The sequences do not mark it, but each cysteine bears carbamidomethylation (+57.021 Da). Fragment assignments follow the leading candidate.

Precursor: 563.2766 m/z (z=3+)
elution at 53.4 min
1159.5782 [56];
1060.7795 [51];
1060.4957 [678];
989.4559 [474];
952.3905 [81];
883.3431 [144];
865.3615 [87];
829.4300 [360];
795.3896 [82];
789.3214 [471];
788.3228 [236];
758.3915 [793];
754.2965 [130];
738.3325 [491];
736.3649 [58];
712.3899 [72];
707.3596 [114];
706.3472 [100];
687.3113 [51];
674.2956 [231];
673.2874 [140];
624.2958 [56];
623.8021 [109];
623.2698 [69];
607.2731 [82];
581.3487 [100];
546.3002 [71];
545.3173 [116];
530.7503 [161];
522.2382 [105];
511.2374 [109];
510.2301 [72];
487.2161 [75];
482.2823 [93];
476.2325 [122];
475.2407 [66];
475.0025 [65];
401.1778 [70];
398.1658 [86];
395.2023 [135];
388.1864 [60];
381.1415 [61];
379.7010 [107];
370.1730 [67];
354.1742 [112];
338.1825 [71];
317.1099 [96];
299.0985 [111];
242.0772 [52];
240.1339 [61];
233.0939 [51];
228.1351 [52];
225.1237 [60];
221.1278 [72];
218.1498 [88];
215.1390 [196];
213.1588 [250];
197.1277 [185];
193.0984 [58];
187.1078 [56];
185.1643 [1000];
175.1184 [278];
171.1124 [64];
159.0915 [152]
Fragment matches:
171.1124 int(LG)
175.1184 y1+
185.1643 a2+
187.1078 int(SV)
197.1277 int(PV)
213.1588 b2+
228.1351 int(LGG)
317.1099 int(GGDS)
338.1825 y2+
379.7010 y6++
475.2407 y3+
522.2382 y9-NH3++
530.7503 y9++
623.8021 y11++
738.3325 y14++
758.3915 y6+
829.4300 y7+
989.4559 y8+
1060.4957 y9+
1159.5782 y10+
Candidate sequences:
1. VLGGDSVACAPVSHYR (0.99)
Modifications: only the fixed ones
Formula: C72H114N22O23S
Mass error: -4.0 ppm
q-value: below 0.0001
Likely co-fragmented peptide: DGYDYDGYR, charge 2, m/z 562.22; its peaks: y3+ 395.2023, y4+ 510.2301, y5+ 673.2874, y6+ 788.3228

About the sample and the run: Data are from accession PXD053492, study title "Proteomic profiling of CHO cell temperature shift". The origin of the sample is Cricetulus griseus. Experimental condition: strain: CHO-K1 (monoclonal antibody producing); material: cells; medium: SFM-II; treatment: temperature shift to 31 °C. Digest: trypsin. Instrument: Orbitrap Eclipse, HCD.